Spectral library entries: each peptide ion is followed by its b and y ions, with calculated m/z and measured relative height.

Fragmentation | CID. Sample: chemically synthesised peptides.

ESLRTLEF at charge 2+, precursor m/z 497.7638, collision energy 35
166.09 38 y1
217.08 17 b2
295.13 13 y2
330.17 3 b3
333.18 8 y5^2+
350.70 3 b6^2+
389.73 3 y6^2+
408.21 2 y3
415.22 47 b7^2+
486.27 11 b4
509.26 3 y4
587.31 4 b5
665.36 10 y5
700.40 56 b6
778.45 31 y6
829.44 100 b7
865.48 2 y7

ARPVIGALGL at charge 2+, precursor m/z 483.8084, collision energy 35
189.12 28 y2
228.15 10 b2
302.21 19 y3
333.21 9 b7^2+
373.24 2 y4
389.75 48 b8^2+
418.26 100 b9^2+
424.27 11 b4
430.27 14 y5
537.35 19 b5
543.35 9 y6
594.37 4 b6
665.41 47 b7
739.47 20 y8
778.49 67 b8
835.51 22 b9

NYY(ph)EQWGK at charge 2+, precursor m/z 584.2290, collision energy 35
204.13 8 y2
259.64 1 y4^2+
278.11 17 b2
390.21 12 y3
445.68 3 y6^2+
518.27 9 y4
521.14 10 b3
527.21 38 y7^2+
647.31 17 y5
650.19 5 b4
778.24 6 b5
890.34 100 y6
964.32 9 b6
1021.35 4 b7
1053.41 3 y7

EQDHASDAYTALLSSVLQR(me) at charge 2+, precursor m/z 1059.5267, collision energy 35
317.19 3 y2
430.28 17 y3
510.19 10 b4
529.35 5 y4
581.23 19 b5
616.38 26 y5
632.87 1 y11^2+
668.26 5 b6
703.41 77 y6
708.33 2 b13^2+
751.84 3 b14^2+
769.41 3 y14^2+
783.29 29 b7
795.36 2 b15^2+
804.93 2 y15^2+
816.49 69 y7
844.89 2 b16^2+
854.33 24 b8
873.46 42 y16^2+
929.58 50 y8
930.98 22 y17^2+
965.46 4 b18^2+
995.01 16 y18^2+
1000.61 64 y9
1017.39 33 b9
1101.66 88 y10
1118.44 11 b10
1189.48 22 b11
1264.73 74 y11
1302.56 27 b12
1335.76 100 y12
1415.64 36 b13
1450.79 38 y13
1502.68 9 b14
1537.82 90 y14
1608.86 44 y15
1688.78 3 b16
1745.92 2 y16
1801.86 5 b17
1860.95 1 y17
1929.92 9 b18

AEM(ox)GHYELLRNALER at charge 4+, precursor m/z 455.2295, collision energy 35
201.09 5 b2
417.25 3 y3
426.24 4 y10^3+
436.26 3 y7^2+
471.92 6 y11^3+
490.93 18 y12^3+
492.80 8 y8^2+
539.94 100 y13^3+
542.20 1 b5
557.32 6 y9^2+
582.96 8 y14^3+
638.85 4 y10^2+
707.38 1 y11^2+
735.89 1 y12^2+

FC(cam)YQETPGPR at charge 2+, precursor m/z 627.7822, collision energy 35
272.17 2 y2
308.11 44 b2
329.19 4 y3
426.25 83 y4
471.17 12 b3
474.23 4 y8^2+
527.29 47 y5
554.25 18 y9^2+
599.23 13 b4
656.34 38 y6
728.27 17 b5
784.39 37 y7
829.32 18 b6
926.37 1 b7
947.46 100 y8
983.39 1 b8
1107.49 1 y9

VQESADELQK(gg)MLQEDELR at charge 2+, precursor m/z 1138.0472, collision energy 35
357.18 1 b3
417.25 18 y3
444.21 2 b4
515.25 4 b5
532.27 28 y4
621.80 1 b10^2+
630.27 11 b6
638.32 6 y9^2+
661.32 49 y5
702.35 1 y10^2+
743.86 3 b12^2+
759.32 10 b7
789.37 80 y6
823.41 7 y12^2+
872.40 17 b8
880.93 4 y13^2+
902.46 85 y7
916.45 6 y14^2+
929.93 5 b15^2+
959.96 32 y15^2+
994.45 1 b16^2+
1000.46 22 b9
1024.48 30 y16^2+
1033.50 100 y8
1050.99 2 b17^2+
1088.51 4 y17^2+
1242.60 36 b10
1275.64 64 y9
1373.64 26 b11
1403.69 52 y10
1486.72 33 b12
1516.78 36 y11
1614.78 21 b13
1645.82 24 y12
1743.82 18 b14
1760.85 15 y13
1831.89 6 y14
1858.85 12 b15
1918.92 4 y15
1987.89 6 b16